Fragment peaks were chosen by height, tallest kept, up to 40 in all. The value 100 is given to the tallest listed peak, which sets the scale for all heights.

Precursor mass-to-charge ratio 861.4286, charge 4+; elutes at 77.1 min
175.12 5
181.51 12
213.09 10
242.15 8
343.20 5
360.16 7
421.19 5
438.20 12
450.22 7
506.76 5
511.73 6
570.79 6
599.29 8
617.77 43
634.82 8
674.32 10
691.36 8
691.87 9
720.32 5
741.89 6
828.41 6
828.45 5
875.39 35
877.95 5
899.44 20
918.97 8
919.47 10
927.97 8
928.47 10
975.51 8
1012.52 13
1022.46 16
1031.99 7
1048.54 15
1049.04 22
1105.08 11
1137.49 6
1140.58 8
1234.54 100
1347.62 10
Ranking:
- FHSQVTQALQQLTGDVTLQLPDFPLEDMDR	99%
Molecular formula: C151H236N40O50S; Share of listed intensity explained: 93%; Cleavages seen: 16 of 29; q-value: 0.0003; Measured neutral mass: 3441.685 Da; Order taken from the database: F1-V5, T6-Q7, G14-T17, L18-Q19, P24-D27, M28-D29
Assignments:
  175.12 y(1)
  213.09 internal PD
  242.15 internal LQ
  343.20 internal QLT
  360.16 internal PDF
  421.19 y(3)
  438.20 y(7)^2
  450.22 b(8)^2
  506.76 b(9)^2
  511.73 y(8)^2
  570.79 b(10)^2
  599.29 b(5)
  617.77 y(10)^2
  634.82 b(11)^2
  674.32 y(11)^2
  691.36 b(12)^2
  691.87 b(12)^2 isotope
  741.89 b(13)^2
  828.41 b(7)
  875.39 y(7)
  899.44 b(8)
  918.97 b(17)-H2O^2
  919.47 b(17)-NH3^2
  927.97 b(17)^2
  928.47 b(17)^2 isotope
  975.51 b(18)-H2O^2
  1012.52 b(9)
  1022.46 y(8)
  1048.54 b(19)^2
  1049.04 b(19)^2 isotope
  1105.08 b(20)^2
  1137.49 y(9)
  1140.58 b(10)
  1234.54 y(10)
  1347.62 y(11)

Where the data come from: Biological source: Chlamydomonas reinhardtii. The sample: strain: CC-4422 (dhc1b-3, mt+); genotype: dhc1b-3 temperature-sensitive dynein-2 heavy chain mutant; material: cilia; treatment: 34 °C for 10 hours, in situ DSSO cross-linking; medium: Tris-acetate-phosphate (TAP); extract: DSSO cross-linked peptides, size exclusion chromatography fraction; fraction: SEC B2. Enzymatic digestion was performed using trypsin. These spectra were measured on Orbitrap Eclipse.